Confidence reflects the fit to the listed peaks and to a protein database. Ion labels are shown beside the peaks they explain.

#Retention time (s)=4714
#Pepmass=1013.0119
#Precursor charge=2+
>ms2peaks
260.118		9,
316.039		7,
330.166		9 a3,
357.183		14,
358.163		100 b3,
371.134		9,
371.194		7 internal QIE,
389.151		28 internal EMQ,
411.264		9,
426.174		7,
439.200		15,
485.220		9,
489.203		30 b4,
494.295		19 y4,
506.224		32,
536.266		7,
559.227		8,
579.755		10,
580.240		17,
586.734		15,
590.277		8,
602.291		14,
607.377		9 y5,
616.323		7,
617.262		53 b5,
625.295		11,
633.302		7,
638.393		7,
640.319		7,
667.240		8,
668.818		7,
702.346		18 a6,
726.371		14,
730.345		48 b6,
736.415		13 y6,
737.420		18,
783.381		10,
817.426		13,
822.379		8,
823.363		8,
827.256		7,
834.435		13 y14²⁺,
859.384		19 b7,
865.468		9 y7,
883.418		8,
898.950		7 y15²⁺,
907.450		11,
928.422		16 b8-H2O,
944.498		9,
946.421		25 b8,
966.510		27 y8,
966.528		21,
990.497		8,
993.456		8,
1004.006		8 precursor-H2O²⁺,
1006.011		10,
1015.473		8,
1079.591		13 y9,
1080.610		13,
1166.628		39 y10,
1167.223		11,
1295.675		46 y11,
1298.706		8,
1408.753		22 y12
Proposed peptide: DLEMQIESLTEELAYLK
How sure: 0.99
Modifications: none
Molecular formula: C89H145N19O32S
Theoretical neutral mass: 2024.0024 Da
Intensity explained: 57%
Bonds covered: 12 of 16
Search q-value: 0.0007
From protein: Keratin, type I cytoskeletal 10 (KRT10, P13645)
Location: 268-284
Neutral mass: 2024.009 Da
Peptide ends: one end was not made by the enzyme

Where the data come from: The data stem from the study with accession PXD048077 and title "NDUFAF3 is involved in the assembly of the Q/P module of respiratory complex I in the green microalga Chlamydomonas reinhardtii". Derived from Chlamydomonas reinhardtii. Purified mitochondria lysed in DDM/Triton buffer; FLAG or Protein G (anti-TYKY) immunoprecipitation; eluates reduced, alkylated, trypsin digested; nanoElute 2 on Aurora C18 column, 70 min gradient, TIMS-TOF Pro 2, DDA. Recorded for this sample: material: purified mitochondria; extract: immunoprecipitation eluate. The digestion used trypsin. What were the spectra measured on? Q Exactive.